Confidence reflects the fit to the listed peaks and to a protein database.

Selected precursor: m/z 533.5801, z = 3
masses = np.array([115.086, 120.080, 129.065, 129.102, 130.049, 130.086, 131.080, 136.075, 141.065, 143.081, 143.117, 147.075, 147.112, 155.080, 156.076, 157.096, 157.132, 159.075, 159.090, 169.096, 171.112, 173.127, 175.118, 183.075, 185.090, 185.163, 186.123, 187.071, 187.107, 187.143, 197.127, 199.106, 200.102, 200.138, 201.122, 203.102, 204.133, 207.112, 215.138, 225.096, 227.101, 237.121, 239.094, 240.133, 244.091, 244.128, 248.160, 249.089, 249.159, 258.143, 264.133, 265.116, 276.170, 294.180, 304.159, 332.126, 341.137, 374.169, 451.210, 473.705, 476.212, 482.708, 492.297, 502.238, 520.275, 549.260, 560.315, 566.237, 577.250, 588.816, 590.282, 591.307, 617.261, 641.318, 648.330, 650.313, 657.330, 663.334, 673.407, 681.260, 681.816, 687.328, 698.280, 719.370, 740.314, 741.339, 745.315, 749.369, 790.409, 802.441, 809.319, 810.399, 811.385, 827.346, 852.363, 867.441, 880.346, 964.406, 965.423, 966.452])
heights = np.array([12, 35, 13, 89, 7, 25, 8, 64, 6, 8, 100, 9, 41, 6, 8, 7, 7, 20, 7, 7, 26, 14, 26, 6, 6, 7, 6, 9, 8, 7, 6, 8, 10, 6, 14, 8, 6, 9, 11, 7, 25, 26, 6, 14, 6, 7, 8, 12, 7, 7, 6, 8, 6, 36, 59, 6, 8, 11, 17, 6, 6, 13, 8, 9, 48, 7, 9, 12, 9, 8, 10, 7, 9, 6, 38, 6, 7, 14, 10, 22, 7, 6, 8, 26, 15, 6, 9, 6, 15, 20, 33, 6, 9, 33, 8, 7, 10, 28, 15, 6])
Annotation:
120.080,imm(F)
129.102,y1-H2O
130.086,y1-NH3
147.112,y1
200.102,int. AAG
276.170,y2-H2O
294.180,y2
332.126,b5-H2O²⁺
341.137,b5²⁺
374.169,int. PEF
451.210,b3
502.238,b4-CH4SO
520.275,y4
566.237,b4
591.307,y5
617.261,b5-CH4SO
648.330,y6
681.260,b5
719.370,y7
790.409,y8
809.319,b6
852.363,a7
880.346,b7
First choice: RFM(+15.99)DDQAAGAPEFK
Chance of being right: 0.99
Error: -0.6 ppm
Backbone bonds with an ion: 10 of 13
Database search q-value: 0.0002
Precursor neutral mass: 1597.718 Da
Stretches of unproven order: R1-M3, P11-E12

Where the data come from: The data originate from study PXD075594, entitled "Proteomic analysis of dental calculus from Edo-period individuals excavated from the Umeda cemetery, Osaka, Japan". Recorded for this sample: organism: Homo sapiens; material: dental calculus (archaeological). The proteins had been digested by trypsin. Setup: Q Exactive Plus, HCD.